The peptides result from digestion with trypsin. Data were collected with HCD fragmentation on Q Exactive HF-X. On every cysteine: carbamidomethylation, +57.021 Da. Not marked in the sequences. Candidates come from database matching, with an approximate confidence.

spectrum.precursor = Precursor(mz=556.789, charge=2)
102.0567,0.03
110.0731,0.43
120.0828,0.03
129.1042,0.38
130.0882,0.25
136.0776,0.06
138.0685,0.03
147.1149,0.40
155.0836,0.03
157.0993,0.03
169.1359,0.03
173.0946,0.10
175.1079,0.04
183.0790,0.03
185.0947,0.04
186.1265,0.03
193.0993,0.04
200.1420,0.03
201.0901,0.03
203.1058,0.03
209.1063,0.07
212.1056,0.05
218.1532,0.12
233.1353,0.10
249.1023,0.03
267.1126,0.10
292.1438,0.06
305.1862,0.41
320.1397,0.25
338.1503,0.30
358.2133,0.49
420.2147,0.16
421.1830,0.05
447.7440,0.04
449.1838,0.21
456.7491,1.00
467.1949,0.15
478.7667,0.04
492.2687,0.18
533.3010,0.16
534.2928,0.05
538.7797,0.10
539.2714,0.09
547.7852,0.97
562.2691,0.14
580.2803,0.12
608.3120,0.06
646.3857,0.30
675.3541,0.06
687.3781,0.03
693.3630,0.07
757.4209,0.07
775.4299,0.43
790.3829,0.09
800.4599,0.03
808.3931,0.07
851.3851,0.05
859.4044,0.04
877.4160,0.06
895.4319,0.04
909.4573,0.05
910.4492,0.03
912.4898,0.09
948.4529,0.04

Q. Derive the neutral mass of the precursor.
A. First m/z − 1.00728, then × 2: 1111.563 Da.

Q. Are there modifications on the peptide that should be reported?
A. No.

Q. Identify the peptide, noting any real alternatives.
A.
  EAHELIDSAK, probability 0.99

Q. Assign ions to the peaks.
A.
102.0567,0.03 [a(1)]
110.0731,0.43 [imm H]
120.0828,0.03 [n/a]
129.1042,0.38 [y(1)-H2O]
130.0882,0.25 [y(1)-NH3]
136.0776,0.06 [n/a]
138.0685,0.03 [n/a]
147.1149,0.40 [y(1)]
155.0836,0.03 [n/a]
157.0993,0.03 [n/a]
169.1359,0.03 [n/a]
173.0946,0.10 [a(2)]
175.1079,0.04 [n/a]
183.0790,0.03 [b(2)-H2O]
185.0947,0.04 [n/a]
186.1265,0.03 [n/a]
193.0993,0.04 [n/a]
200.1420,0.03 [y(2)-H2O]
201.0901,0.03 [b(2)]
203.1058,0.03 [n/a]
209.1063,0.07 [int AH]
212.1056,0.05 [n/a]
218.1532,0.12 [y(2)]
233.1353,0.10 [n/a]
249.1023,0.03 [int HE-H2O]
267.1126,0.10 [int HE]
292.1438,0.06 [n/a]
305.1862,0.41 [y(3)]
320.1397,0.25 [b(3)-H2O]
338.1503,0.30 [b(3)]
358.2133,0.49 [n/a]
420.2147,0.16 [y(4)]
421.1830,0.05 [n/a]
447.7440,0.04 [y(8)-H2O²⁺]
449.1838,0.21 [b(4)-H2O]
456.7491,1.00 [y(8)²⁺]
467.1949,0.15 [b(4)]
478.7667,0.04 [n/a]
492.2687,0.18 [y(9)²⁺]
533.3010,0.16 [y(5)]
534.2928,0.05 [n/a]
538.7797,0.10 [n/a]
539.2714,0.09 [n/a]
547.7852,0.97 [precursor-H2O²⁺]
562.2691,0.14 [b(5)-H2O]
580.2803,0.12 [b(5)]
608.3120,0.06 [n/a]
646.3857,0.30 [y(6)]
675.3541,0.06 [b(6)-H2O]
687.3781,0.03 [n/a]
693.3630,0.07 [b(6)]
757.4209,0.07 [y(7)-H2O]
775.4299,0.43 [y(7)]
790.3829,0.09 [b(7)-H2O]
800.4599,0.03 [n/a]
808.3931,0.07 [b(7)]
851.3851,0.05 [n/a]
859.4044,0.04 [n/a]
877.4160,0.06 [b(8)-H2O]
895.4319,0.04 [b(8)]
909.4573,0.05 [n/a]
910.4492,0.03 [n/a]
912.4898,0.09 [y(8)]
948.4529,0.04 [b(9)-H2O]

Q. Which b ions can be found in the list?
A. b2, b3, b4, b5, b6, b7 and b8.

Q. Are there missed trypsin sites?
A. Zero.

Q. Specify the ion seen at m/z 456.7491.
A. m/z 456.7491 is labelled y(8)²⁺, which refers to the last 8 residues (HELIDSAK), charge 2+.

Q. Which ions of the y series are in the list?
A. y1, y2, y3, y4, y5, y6, y7, y8 and y9.